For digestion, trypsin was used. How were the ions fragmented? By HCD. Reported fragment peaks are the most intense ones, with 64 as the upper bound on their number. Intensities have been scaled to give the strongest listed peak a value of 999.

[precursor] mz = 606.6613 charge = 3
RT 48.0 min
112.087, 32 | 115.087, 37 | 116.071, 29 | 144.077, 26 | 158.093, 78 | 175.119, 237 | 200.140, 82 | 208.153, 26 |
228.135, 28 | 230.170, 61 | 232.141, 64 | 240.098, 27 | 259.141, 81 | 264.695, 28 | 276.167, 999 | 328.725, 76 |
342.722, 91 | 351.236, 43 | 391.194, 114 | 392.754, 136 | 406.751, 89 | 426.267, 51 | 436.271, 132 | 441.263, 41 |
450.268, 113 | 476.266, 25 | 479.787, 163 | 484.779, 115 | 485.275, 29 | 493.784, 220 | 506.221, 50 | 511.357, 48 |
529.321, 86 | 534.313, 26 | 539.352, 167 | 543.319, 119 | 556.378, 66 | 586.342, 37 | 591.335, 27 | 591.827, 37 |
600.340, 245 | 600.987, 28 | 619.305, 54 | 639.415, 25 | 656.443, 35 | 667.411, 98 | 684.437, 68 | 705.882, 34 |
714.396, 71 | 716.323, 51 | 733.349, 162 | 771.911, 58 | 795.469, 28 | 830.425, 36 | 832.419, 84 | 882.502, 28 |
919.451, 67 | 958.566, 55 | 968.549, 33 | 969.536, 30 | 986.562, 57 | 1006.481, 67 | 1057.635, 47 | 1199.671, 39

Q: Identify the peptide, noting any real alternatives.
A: (tmt)-RGLQQSSVNIDDTR
Confidence in the match: confident

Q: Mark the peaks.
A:
276.167  y2
600.340  b9^2
175.119  y1
493.784  b7^2
539.352  b3-17
733.349  y6
543.319  b8^2
484.779  b7-18^2
391.194  y3
450.268  b6^2
667.411  b4-17
342.722  b4^2
406.751  b5^2
832.419  y7
200.140  int NI-28
259.141  y2-17
158.093  y1-17
714.396  b11^2
684.437  b4
919.451  y8
1006.481  y9
556.378  b3
230.170  tag ion
771.911  b12^2
986.562  b7
958.566  a7
619.305  y5
716.323  y6-17
426.267  b2-17
506.221  y4
441.263  b6-18^2
1199.671  b9
591.827  b9-17^2
656.443  a4
705.882  b11-17^2
968.549  b7-18
112.087  imm. R-17
969.536  b7-17
485.275  b7-17^2
795.469  b5-17
600.987  precursor-17^3
882.502  b6-17
228.135  int NI
591.335  b9-18^2
534.313  b8-18^2

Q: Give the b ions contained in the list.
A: b3, b4, b5, b6, b7, b8, b9, b11 and b12.

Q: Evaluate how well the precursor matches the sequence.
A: The mass error is +1.5 ppm, as the calculated m/z is 606.6604.

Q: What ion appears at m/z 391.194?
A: At m/z 391.194: y3, corresponding to the last 3 residues (DTR), charge 1+.